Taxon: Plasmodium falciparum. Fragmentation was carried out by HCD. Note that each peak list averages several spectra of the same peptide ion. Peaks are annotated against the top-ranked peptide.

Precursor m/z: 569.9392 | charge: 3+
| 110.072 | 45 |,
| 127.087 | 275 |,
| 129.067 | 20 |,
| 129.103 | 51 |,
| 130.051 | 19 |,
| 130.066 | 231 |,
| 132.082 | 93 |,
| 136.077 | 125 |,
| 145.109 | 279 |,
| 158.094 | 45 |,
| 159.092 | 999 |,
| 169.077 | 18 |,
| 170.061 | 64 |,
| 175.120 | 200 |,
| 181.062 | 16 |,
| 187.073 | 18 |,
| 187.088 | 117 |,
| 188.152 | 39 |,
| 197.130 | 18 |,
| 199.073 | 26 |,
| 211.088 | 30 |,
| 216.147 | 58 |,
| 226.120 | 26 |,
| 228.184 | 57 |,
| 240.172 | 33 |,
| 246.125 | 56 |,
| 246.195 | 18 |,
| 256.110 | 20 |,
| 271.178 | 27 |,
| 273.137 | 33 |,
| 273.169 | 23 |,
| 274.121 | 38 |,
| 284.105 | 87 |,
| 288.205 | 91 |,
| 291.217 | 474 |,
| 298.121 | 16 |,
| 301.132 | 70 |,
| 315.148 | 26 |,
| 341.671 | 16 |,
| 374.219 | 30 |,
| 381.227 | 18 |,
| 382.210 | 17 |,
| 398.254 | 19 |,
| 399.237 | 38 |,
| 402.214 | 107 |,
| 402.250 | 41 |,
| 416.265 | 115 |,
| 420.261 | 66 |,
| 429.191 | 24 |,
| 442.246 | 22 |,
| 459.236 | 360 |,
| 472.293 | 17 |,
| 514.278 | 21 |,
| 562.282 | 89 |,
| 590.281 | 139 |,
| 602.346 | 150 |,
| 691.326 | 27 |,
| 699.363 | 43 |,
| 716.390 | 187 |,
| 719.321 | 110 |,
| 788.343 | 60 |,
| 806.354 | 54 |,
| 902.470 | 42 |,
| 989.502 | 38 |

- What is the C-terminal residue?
  That is arginine (R).

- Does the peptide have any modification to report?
  Yes. Modification list: an iTRAQ 4-plex tag on the N-terminus.

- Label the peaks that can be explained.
  159.092 (imm W) | 459.236 (b4) | 145.109 (whole tag) | 175.120 (y1) | 716.390 (y5) | 602.346 (y4) | 590.281 (b5) | 416.265 (y3) | 719.321 (b6) | 402.214 (b3) | 288.205 (y2) | 562.282 (a5) | 301.132 (WN internal) | 788.343 (b7-H2O) | 216.147 (b1) | 246.125 (SW-CO internal) | 806.354 (b7) | 158.094 (y1-NH3) | 699.363 (y5-NH3) | 902.470 (y6) | 188.152 (a1) | 274.121 (SW internal) | 989.502 (y7) | 399.237 (y3-NH3) | 273.137 (WN-CO internal) | 374.219 (a3) | 271.178 (y2-NH3) | 691.326 (a6) | 315.148 (WQ internal) | 429.191 (NWQ internal) | 273.169 (b2) | 256.110 (SW-H2O internal) | 398.254 (y3-H2O) | 187.073 (GE internal)

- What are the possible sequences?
  - [iTRAQ4plex]-AGEGMESWNWQIR (0.99)

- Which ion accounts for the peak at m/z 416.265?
  m/z 416.265 represents y3, namely the last 3 residues (QIR), charge 1+.

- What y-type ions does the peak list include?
  y1, y2, y3, y4, y5, y6 and y7.

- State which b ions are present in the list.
  b1, b2, b3, b4, b5, b6 and b7.